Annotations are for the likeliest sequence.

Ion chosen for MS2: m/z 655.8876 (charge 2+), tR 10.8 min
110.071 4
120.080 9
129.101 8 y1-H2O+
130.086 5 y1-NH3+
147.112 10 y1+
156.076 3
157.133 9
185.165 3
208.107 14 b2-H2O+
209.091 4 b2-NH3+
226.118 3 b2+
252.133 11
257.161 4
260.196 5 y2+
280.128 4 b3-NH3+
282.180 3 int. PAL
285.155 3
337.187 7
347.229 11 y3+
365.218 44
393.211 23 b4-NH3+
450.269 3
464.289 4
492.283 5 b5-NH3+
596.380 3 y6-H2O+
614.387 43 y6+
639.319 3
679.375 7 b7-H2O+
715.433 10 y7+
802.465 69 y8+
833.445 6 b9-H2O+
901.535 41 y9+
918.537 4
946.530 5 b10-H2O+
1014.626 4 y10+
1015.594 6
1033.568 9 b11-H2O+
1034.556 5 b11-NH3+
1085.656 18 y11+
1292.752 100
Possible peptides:
1) QPALVSTPGLSIK, probability 99%
Elemental formula: C59H103N15O18
Mass error: +0.1 ppm
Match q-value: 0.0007
Measured neutral mass: 1309.761 Da
Order taken from the database: Q1-P2, P8-L10

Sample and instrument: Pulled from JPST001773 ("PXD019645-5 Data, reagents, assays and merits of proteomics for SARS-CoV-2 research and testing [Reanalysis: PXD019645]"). The peptides come from proteins digested with trypsin. Acquisition was done on Orbitrap Fusion Lumos.